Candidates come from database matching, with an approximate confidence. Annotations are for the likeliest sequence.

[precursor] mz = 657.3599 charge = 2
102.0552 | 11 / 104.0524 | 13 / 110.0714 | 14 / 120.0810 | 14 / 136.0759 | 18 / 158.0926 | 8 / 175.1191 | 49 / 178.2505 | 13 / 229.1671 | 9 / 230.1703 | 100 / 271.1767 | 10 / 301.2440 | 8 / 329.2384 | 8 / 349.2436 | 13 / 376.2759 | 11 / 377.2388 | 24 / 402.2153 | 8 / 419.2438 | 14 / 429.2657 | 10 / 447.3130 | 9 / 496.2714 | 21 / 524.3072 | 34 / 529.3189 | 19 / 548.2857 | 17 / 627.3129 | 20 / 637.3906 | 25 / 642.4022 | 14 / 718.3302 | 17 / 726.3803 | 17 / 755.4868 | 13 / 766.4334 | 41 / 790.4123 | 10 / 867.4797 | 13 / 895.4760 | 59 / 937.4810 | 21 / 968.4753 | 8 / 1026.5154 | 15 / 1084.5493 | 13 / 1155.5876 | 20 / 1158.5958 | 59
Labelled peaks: 175.1191 (y1 +R) | 419.2438 (y3 +MI) | 548.2857 (y4 +E) | 790.4123 (y6 +IE) | 937.4810 (y7 +F) | 377.2388 (b1 +[TMT6plex]-F) | 524.3072 (b2 +F) | 637.3906 (b3 +I) | 766.4334 (b4 +E) | 895.4760 (b5 +E) | 1026.5154 (b6 +M) | 158.0926 (y1-NH3) | 271.1767 (y2-NH3) | 402.2153 (y3-NH3) | 349.2436 (a1) | 867.4797 (a5) | 102.0552 (imm E) | 104.0524 (imm M) | 120.0810 (imm F) | 230.1703 (tag ion)
Best candidate: [TMT6plex]-FFIEEMIR
Confidence: 0.99
Calculated mass: 1312.7052 Da | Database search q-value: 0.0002 | Protein: UDP-glucose 4-epimerase (GALE, Q14376)

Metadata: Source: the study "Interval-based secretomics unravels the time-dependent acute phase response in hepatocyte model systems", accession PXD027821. Material from Homo sapiens was analysed. Secretomes dried, processed by SP3, digested with trypsin/LysC, TMT-labelled, pooled, high-pH reversed-phase fractionated into 8 fractions; nanoLC C18 50 cm, DDA on Q Exactive Plus or Orbitrap Fusion Lumos. Sample details: material: secretome (cell culture supernatant). For digestion, trypsin was used.